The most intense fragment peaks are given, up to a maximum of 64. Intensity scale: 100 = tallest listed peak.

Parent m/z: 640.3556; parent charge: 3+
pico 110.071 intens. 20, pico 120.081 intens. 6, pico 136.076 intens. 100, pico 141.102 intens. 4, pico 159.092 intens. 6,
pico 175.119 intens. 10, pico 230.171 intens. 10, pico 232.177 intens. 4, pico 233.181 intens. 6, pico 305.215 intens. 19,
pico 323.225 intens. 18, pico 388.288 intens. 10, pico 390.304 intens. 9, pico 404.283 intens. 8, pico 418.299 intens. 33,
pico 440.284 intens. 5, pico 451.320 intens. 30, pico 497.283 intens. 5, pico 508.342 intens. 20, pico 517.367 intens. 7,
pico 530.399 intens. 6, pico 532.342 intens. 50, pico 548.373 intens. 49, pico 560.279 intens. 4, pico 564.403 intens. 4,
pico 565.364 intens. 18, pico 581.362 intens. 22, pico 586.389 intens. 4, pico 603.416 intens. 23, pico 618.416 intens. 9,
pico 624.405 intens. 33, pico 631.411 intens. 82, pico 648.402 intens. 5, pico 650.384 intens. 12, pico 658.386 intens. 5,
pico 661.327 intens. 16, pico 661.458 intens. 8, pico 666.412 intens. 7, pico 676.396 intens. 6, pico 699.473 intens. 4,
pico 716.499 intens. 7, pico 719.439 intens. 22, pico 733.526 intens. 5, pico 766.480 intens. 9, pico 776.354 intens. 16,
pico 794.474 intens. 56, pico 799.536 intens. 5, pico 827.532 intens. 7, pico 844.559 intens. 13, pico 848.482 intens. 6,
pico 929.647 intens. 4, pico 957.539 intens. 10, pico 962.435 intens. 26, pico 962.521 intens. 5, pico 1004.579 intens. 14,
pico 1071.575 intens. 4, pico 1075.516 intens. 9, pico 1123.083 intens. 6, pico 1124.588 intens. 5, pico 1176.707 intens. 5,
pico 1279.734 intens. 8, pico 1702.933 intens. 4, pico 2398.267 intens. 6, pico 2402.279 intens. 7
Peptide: [+304.2071]-INVYYNEAT[-18.0106]GGK[+304.2071] 60% or [+304.2071]-INVYYNE[-18.0106]ATGGK[+304.2071] 20%
These differ only in where the modification sits.
Measured neutral mass: 1918.045 Da
Ion assignments under the best match: 136.076 = Y immonium | 305.215 = whole tag | 390.304 = a1 | 418.299 = b1 | 451.320 = y1 | 508.342 = y2 | 532.342 = b2 | 565.364 = y3 | 603.416 = a3 | 631.411 = b3 | 648.402 = y4 | 719.439 = y5 | 766.480 = a4 | 794.474 = b4 | 848.482 = y6 | 957.539 = b5 | 962.521 = y7 | 1071.575 = b6

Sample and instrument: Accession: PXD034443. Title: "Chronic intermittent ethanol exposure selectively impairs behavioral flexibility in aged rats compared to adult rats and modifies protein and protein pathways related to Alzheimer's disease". The biological material was derived from Rattus norvegicus. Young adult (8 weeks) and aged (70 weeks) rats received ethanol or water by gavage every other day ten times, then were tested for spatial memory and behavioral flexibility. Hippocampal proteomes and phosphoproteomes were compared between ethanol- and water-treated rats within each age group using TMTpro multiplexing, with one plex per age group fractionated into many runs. Experimental condition: material: hippocampus; time: aged (70 weeks old at start); tmt mix: ethanol gavage and water gavage rats; fraction: 9. Proteins were cut into peptides with trypsin. Tandem mass spectra were obtained on Q Exactive HF.